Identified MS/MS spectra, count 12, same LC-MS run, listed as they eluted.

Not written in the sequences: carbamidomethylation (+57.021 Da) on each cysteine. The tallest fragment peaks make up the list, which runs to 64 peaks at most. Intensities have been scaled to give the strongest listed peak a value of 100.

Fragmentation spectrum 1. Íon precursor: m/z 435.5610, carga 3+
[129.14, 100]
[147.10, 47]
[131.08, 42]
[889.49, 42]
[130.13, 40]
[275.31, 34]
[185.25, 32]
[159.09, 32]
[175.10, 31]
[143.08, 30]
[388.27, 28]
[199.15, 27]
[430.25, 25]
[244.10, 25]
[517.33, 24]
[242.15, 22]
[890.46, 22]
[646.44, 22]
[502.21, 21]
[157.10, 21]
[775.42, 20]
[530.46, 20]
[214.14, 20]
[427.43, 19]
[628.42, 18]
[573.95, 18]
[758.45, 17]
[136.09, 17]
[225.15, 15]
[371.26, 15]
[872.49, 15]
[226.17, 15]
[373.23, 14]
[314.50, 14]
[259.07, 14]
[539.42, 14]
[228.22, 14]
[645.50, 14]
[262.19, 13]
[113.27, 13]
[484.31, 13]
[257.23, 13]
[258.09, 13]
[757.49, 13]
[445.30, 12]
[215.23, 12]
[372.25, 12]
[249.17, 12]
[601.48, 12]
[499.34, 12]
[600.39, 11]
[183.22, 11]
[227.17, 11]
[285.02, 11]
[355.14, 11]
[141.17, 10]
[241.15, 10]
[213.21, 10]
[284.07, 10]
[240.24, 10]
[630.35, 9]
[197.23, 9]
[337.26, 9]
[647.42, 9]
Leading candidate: ASSGLNEEEIKK [0.99]
Peaks accounted for:
129.14  y1-H2O
131.08  a2
147.10  y1
159.09  b2
275.31  y2
371.26  y3-NH3
445.30  y7^2
499.34  y4-H2O
517.33  y4
530.46  y9^2
573.95  y10^2
628.42  y5-H2O
646.44  y5
647.42  y5+i
758.45  y6-NH3
775.42  y6
872.49  y7-NH3
889.49  y7
890.46  y7+i

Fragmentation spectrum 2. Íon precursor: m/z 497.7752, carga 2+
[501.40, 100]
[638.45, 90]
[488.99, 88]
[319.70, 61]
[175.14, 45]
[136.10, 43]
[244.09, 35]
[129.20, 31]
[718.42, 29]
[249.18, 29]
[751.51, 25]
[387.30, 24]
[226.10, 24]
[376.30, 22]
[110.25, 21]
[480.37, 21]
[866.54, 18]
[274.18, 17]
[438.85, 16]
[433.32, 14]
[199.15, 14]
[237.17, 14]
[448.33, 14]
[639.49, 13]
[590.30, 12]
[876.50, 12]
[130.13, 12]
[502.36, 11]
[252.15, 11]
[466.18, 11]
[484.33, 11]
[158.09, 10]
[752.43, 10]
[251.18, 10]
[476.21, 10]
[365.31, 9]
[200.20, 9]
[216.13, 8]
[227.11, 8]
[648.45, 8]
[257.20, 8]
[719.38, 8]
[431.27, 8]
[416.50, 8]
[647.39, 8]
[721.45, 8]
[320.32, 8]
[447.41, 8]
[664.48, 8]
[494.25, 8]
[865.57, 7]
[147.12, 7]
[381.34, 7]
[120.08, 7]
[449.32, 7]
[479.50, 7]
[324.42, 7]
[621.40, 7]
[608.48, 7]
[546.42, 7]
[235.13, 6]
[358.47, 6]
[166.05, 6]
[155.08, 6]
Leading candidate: ENLHNIVR [0.99]
Peaks accounted for:
110.25  immonium H
158.09  y1-NH3
175.14  y1
216.13  a2
226.10  b2-H2O
244.09  b2
251.18  y4^2
257.20  y2-NH3
274.18  y2
319.70  y5^2
376.30  y6^2
387.30  y3
433.32  y7^2
476.21  b4-H2O
484.33  y4-NH3
488.99  parent-H2O^2
494.25  b4
501.40  y4
502.36  y4+i
590.30  b5-H2O
608.48  b5
621.40  y5-NH3
638.45  y5
639.49  y5+i
721.45  b6
751.51  y6
752.43  y6+i
865.57  y7

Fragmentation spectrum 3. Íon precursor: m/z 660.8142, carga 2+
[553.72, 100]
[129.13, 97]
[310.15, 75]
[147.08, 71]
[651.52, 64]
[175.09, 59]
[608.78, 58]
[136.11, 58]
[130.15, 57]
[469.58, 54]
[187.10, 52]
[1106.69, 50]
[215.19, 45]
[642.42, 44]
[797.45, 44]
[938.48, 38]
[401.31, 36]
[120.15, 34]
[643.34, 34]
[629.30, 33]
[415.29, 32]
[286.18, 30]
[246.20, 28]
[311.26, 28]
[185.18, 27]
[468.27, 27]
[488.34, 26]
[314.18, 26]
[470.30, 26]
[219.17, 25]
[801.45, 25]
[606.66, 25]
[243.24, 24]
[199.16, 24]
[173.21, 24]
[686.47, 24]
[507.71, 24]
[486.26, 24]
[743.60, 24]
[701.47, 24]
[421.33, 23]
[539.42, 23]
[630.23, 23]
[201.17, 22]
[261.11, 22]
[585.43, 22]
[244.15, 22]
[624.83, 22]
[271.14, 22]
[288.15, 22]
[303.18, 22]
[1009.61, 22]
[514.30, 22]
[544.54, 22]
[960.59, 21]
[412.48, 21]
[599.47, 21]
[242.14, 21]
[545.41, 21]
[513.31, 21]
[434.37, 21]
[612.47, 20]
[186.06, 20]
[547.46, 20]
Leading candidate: ITPAHDFNDYK [0.99]
Peaks accounted for:
120.15  immonium F
129.13  y1-H2O
136.11  immonium Y
147.08  y1
187.10  a2
215.19  b2
310.15  y2
401.31  y6^2
539.42  y4
553.72  y9^2
651.52  parent-H2O^2
686.47  y5
801.45  y6
938.48  y7
1009.61  y8
1106.69  y9

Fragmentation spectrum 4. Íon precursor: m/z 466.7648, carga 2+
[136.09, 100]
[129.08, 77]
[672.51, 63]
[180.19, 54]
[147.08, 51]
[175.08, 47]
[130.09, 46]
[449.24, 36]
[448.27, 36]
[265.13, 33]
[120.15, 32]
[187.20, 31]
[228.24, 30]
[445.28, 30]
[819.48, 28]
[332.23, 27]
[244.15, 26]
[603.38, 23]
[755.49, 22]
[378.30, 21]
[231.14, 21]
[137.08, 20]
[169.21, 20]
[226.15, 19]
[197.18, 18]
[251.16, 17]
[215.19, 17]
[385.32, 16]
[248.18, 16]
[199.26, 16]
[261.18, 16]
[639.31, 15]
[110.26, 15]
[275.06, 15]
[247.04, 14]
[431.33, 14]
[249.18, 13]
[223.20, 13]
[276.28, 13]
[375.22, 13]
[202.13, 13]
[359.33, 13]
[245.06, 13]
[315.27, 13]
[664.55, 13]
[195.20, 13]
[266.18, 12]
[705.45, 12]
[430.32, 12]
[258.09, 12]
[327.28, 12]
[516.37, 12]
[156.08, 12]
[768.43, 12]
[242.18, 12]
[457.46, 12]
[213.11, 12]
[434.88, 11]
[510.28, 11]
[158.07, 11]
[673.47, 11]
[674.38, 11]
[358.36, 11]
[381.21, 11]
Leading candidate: IM(+15.99)GGILGQK [0.99]
Peaks accounted for:
129.08  y1-H2O
147.08  y1
223.20  y4^2
261.18  b2
275.06  y2
332.23  y3
375.22  b4
445.28  y4
672.51  y7
673.47  y7+i
768.43  b8-H2O
819.48  y8

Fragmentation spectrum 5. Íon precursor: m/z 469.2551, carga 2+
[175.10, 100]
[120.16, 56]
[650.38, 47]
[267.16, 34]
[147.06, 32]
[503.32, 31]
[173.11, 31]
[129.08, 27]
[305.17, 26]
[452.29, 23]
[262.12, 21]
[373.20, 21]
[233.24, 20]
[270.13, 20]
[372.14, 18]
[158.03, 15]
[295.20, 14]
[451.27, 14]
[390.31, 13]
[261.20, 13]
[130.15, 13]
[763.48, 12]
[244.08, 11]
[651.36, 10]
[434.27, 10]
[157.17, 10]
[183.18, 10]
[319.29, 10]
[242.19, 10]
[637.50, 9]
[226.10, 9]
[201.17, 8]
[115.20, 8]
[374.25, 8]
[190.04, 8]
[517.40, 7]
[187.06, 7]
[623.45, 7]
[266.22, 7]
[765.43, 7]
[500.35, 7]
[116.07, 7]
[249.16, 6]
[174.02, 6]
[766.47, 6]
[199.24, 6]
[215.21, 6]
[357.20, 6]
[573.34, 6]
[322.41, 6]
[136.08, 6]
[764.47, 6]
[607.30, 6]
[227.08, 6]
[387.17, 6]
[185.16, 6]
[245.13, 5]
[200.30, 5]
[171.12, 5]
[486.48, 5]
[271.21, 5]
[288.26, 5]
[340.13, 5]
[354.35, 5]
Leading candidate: SSLFLQDK [0.99]
Peaks accounted for:
120.16  immonium F
129.08  y1-H2O
147.06  a2 or y1
157.17  b2-H2O
175.10  b2
262.12  y2
270.13  b3-H2O
288.26  b3
373.20  y3-NH3 or y6-H2O^2
390.31  y3
503.32  y4
650.38  y5
651.36  y5+i
763.48  y6
764.47  y6+i

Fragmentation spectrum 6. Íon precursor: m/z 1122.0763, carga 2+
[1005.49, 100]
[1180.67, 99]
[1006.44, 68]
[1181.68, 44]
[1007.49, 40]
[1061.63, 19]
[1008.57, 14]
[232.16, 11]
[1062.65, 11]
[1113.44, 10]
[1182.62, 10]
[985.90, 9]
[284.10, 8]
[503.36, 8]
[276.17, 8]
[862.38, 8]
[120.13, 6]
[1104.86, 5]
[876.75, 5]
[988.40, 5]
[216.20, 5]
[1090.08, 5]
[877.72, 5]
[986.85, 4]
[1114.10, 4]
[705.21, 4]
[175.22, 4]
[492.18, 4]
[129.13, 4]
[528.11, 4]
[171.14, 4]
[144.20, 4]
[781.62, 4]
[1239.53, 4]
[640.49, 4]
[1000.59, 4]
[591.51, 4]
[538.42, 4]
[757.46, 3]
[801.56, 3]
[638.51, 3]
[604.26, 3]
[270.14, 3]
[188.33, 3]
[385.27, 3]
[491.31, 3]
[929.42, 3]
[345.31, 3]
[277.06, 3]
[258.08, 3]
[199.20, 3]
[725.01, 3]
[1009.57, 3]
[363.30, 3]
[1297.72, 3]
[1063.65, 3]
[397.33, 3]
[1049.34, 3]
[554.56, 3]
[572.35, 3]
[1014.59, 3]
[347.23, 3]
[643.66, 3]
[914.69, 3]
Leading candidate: NTFQVDLQNNTNTDKLIHK [0.99]
Peaks accounted for:
120.13  immonium F
129.13  y1-H2O
199.20  b2-NH3
216.20  b2
284.10  y2
345.31  b3-H2O
363.30  b3
397.33  y3
491.31  b4
572.35  b5-H2O
638.51  y5
705.21  b6
801.56  b7-NH3
929.42  b8-NH3
1005.49  y17-H2O^2
1014.59  y17^2
1297.72  y11

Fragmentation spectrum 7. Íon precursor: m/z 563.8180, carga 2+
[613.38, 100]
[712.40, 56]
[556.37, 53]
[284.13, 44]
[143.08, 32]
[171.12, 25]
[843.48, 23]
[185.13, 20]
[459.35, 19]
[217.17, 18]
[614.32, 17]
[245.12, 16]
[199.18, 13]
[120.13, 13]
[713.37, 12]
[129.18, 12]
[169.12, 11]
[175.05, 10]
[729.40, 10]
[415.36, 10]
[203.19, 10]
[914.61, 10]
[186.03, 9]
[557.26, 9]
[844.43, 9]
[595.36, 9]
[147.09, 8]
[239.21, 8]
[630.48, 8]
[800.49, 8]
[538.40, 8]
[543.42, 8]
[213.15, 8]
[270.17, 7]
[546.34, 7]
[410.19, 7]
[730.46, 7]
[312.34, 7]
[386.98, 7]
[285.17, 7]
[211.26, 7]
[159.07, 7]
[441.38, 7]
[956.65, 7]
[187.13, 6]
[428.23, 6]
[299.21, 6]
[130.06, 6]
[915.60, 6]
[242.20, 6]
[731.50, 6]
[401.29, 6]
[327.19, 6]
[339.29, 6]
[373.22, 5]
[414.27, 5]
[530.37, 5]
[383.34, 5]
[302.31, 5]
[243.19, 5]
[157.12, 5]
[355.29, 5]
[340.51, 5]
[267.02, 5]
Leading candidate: GILMVGPPGTGK [0.99]
Peaks accounted for:
129.18  y1-H2O
143.08  a2
147.09  y1
171.12  b2
284.13  b3
415.36  b4
441.38  y5-H2O
459.35  y5
538.40  y6-H2O
543.42  a6
556.37  y6
557.26  y6+i
595.36  y7-H2O
613.38  y7
614.32  y7+i
712.40  y8
713.37  y8+i
843.48  y9
844.43  y9+i
956.65  y10

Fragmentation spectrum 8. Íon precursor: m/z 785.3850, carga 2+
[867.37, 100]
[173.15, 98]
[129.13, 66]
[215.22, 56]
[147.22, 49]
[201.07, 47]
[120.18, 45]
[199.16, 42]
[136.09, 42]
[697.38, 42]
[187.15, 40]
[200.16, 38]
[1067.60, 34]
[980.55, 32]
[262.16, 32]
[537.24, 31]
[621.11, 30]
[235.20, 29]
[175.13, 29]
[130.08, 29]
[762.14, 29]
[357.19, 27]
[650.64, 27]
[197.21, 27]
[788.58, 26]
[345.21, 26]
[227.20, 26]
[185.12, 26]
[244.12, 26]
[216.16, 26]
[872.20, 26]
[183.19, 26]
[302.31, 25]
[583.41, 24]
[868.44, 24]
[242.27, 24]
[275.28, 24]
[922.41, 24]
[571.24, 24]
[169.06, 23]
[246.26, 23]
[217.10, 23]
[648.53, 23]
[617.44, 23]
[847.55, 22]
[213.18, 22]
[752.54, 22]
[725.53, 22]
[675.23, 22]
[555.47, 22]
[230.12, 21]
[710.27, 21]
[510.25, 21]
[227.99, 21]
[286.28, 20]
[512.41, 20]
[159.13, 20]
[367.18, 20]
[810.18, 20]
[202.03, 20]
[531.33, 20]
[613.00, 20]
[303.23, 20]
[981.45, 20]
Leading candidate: SITNSSLGLCDFQK [0.99]
Peaks accounted for:
120.18  immonium F
129.13  y1-H2O
147.22  y1
173.15  a2
183.19  b2-H2O
201.07  b2
275.28  y2
302.31  b3
537.24  y4
697.38  y5
867.37  y7
868.44  y7+i
980.55  y8
981.45  y8+i
1067.60  y9

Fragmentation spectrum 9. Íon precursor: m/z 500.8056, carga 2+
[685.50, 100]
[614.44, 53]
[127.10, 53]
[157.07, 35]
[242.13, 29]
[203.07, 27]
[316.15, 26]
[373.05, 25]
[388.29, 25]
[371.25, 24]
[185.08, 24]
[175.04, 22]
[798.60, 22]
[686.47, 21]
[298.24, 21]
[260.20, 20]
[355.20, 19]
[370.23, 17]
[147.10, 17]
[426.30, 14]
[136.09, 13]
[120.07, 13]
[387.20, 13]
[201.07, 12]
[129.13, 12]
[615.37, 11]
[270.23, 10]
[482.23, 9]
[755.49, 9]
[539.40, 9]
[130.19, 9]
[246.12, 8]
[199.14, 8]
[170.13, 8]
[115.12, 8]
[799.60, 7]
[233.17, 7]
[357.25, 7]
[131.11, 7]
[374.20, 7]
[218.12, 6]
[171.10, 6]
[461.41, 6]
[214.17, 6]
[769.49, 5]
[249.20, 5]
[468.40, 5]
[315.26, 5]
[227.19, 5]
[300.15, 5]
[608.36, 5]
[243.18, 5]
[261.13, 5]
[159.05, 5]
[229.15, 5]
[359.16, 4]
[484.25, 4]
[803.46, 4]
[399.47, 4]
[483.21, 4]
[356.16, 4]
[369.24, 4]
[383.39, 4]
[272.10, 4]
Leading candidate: SDIALIQLK [0.99]
Peaks accounted for:
129.13  y1-H2O
147.10  y1
175.04  a2
185.08  b2-H2O
203.07  b2
242.13  y2-H2O
260.20  y2
298.24  b3-H2O
316.15  b3
359.16  a4
369.24  b4-H2O
370.23  y3-H2O
371.25  y3-NH3
387.20  b4
388.29  y3
482.23  b5-H2O
484.25  y4-NH3
614.44  y5
615.37  y5+i
685.50  y6
686.47  y6+i
798.60  y7
799.60  y7+i

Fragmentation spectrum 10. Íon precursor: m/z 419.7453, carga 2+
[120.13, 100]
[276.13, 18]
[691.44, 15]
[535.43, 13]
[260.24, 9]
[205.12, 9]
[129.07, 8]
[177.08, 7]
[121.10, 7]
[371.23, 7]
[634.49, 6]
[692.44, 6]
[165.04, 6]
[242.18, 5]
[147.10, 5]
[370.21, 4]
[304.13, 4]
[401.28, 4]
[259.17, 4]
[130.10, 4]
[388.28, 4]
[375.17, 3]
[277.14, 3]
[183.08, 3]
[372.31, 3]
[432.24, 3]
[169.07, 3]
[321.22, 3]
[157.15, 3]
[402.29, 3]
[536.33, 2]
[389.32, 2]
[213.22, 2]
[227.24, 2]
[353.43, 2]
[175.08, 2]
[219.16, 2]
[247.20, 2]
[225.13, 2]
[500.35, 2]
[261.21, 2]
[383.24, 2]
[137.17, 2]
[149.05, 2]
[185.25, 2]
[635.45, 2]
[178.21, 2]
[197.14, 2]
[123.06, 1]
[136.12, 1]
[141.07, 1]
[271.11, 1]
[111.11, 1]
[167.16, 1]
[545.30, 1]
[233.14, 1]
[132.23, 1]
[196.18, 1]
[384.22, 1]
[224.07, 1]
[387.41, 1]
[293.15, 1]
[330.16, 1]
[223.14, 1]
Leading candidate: FGVFQLK [0.99]
Peaks accounted for:
129.07  y1-H2O
147.10  y1
177.08  a2
205.12  b2
242.18  y2-H2O
260.24  y2
276.13  a3
304.13  b3
370.21  y3-H2O
371.23  y3-NH3
388.28  y3
535.43  y4
536.33  y4+i
634.49  y5
635.45  y5+i
691.44  y6
692.44  b6

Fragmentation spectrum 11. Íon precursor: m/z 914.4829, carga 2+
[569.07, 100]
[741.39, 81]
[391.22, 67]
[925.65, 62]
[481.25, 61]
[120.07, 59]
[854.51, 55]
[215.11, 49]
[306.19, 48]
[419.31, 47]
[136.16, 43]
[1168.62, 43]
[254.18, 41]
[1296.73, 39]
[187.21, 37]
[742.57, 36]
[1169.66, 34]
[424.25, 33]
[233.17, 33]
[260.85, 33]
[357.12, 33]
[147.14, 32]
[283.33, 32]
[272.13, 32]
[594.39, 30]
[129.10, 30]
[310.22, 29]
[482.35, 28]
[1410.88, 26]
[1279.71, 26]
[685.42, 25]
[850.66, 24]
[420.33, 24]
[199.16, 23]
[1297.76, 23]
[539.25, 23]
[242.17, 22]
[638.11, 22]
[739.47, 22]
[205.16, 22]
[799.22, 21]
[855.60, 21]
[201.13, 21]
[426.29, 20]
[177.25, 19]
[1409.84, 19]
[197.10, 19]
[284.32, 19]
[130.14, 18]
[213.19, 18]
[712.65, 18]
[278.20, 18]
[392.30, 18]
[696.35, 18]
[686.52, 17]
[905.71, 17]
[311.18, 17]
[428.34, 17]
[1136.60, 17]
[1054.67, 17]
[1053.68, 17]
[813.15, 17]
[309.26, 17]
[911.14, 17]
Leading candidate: ITGFIQDQAIFLGNYK [0.99]
Peaks accounted for:
120.07  immonium F
129.10  y1-H2O
136.16  immonium Y
147.14  y1
187.21  a2
197.10  b2-H2O
215.11  b2
254.18  b3-H2O
272.13  b3
310.22  y2
391.22  a4
419.31  b4
424.25  y3
481.25  y4
594.39  y5
696.35  y12-H2O^2
741.39  y6
742.57  y6+i
854.51  y7
855.60  y7+i
905.71  parent-H2O^2
925.65  y8
1053.68  y9
1168.62  y10
1169.66  y10+i
1279.71  y11-NH3
1296.73  y11
1297.76  y11+i
1409.84  y12

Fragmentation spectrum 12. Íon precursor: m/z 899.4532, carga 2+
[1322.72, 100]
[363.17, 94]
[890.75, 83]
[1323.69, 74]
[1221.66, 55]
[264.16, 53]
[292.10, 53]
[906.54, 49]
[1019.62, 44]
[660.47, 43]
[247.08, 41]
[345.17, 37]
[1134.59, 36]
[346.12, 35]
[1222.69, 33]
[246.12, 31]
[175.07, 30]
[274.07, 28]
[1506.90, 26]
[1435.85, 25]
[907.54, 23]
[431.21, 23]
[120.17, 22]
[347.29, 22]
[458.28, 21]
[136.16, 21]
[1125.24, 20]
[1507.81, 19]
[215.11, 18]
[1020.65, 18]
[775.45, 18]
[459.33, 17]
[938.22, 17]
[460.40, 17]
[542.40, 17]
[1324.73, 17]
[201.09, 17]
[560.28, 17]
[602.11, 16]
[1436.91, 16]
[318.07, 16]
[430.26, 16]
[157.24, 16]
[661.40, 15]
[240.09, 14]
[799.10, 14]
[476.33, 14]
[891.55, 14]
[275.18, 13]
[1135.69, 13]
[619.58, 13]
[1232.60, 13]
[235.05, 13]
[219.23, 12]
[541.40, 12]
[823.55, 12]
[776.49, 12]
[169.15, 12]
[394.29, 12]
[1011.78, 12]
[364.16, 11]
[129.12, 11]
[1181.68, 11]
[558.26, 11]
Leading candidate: QYAITSDIMDTVIATR [0.99]
Peaks accounted for:
136.16  immonium Y
157.24  y1-H2O
175.07  y1
264.16  a2
292.10  b2
345.17  b3-H2O
347.29  y3
363.17  b3
364.16  b3+i
458.28  b4-H2O
476.33  b4
541.40  y5-H2O
542.40  y5-NH3
560.28  b5-NH3
660.47  y6
661.40  y6+i
775.45  y7
890.75  parent-H2O^2
906.54  y8
907.54  y8+i
1019.62  y9
1020.65  y9+i
1134.59  y10
1135.69  y10+i
1221.66  y11
1222.69  y11+i
1322.72  y12
1323.69  y12+i
1435.85  y13
1436.91  y13+i
1506.90  y14
1507.81  y14+i

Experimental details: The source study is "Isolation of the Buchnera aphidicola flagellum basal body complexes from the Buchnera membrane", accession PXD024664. Sample origin: Buchnera aphidicola str. APS (Acyrthosiphon pisum). Recorded for this sample: strain: APS (symbiont of Acyrthosiphon pisum); material: Buchnera cells isolated from pea aphids; host: Acyrthosiphon pisum line LSR1, 4th instar. Cleavage enzyme: trypsin. Mass spectrometer used: Orbitrap Fusion. Fragment tolerance: 0.5 m/z.